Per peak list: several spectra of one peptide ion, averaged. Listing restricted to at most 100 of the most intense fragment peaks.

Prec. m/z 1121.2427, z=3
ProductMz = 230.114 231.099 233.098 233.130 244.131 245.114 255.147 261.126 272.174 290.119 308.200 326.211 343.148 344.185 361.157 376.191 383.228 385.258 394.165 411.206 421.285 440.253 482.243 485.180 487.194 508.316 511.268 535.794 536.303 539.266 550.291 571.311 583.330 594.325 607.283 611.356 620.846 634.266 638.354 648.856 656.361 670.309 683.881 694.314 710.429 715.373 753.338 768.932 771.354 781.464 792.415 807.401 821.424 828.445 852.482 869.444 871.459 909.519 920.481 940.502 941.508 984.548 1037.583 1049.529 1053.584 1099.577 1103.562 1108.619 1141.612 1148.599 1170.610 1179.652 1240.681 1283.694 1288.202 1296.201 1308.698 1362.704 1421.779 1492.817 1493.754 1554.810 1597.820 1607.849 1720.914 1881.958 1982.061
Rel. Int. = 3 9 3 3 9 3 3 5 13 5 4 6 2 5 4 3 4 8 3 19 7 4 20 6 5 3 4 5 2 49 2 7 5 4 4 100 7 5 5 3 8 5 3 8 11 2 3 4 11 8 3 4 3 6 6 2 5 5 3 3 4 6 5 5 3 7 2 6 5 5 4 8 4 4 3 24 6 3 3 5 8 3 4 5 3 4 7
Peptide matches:
1) E(-18.01)LWAGMTPPLLSSFEIDALEAAQQAVPELPR, high
PTMs: cyclisation to pyroglutamate on E1
Intensity explained: 58%
Backbone bonds with an ion: 18 of 30
Stretches of unproven order: E1-W3, P8-I16, P27-E28, P30-R31
Explained peaks: 272.17: y2; 385.26: y3; 611.36: y5; 710.43: y6; 781.46: y7; 909.52: y8; 1037.58: y9; 1108.62: y10; 1179.65: y11; 1308.70: y12; 1421.78: y13; 1492.82: y14; 1607.85: y15; 1296.20: y24 2+; 411.21: b3; 482.24: b4; 539.27: b5; 670.31: b6; 771.35: b7; 255.15: y2-NH3; 594.33: y5-NH3; 753.34: b7-H2O; 511.27: a5; 233.10: int MT; 290.12: int GMT; 308.20: int PPL; 361.16: int AGMT; 421.29: int PPLL; 508.32: int PPLLS

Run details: This one is from Escherichia coli. Spectra were acquired by HCD fragmentation.